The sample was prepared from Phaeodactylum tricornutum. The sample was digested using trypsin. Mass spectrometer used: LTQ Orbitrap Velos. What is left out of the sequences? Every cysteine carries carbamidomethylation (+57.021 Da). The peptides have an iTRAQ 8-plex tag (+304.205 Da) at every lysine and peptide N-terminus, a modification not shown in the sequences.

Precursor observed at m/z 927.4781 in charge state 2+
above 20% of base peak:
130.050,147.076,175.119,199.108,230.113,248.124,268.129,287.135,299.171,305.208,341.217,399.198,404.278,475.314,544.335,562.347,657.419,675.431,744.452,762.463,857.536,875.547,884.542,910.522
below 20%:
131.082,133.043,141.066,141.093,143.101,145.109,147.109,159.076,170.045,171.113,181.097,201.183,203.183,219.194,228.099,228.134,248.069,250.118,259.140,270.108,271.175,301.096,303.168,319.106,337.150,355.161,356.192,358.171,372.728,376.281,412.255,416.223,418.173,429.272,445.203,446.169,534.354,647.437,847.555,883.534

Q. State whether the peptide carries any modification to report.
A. No modifications to list.

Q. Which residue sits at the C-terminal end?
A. Q (glutamine).

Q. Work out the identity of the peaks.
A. 130.05 [y1-NH3], 131.08 [int. AS-CO], 133.04 [C(cam) immonium], 141.07 [int. AS-H2O], 147.08 [y1], 159.08 [int. AS], 171.11 [int. PT-CO], 181.10 [int. PT-H2O], 199.11 [int. PT], 230.11 [y2-H2O], 248.07 [int. SC], 248.12 [y2], 287.14 [y3-H2O], 301.10 [int. SCA-H2O], 319.11 [int. SCA], 358.17 [y4-H2O], 376.28 [a1], 404.28 [b1], 445.20 [y5-H2O], 446.17 [int. PTSC], 475.31 [b2], 534.35 [a3], 544.34 [b3-H2O], 562.35 [b3], 647.44 [a4], 657.42 [b4-H2O], 675.43 [b4], 744.45 [b5-H2O], 762.46 [b5], 847.56 [a6], 857.54 [b6-H2O], 875.55 [b6]

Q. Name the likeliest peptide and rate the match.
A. VASISLPTSCASAGTQ (secure, 99%)

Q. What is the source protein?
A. Serine protease 1 (PRSS1, P00760, Bos taurus), residues 123 to 138.

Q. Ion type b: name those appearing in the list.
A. b1, b2, b3, b4, b5 and b6.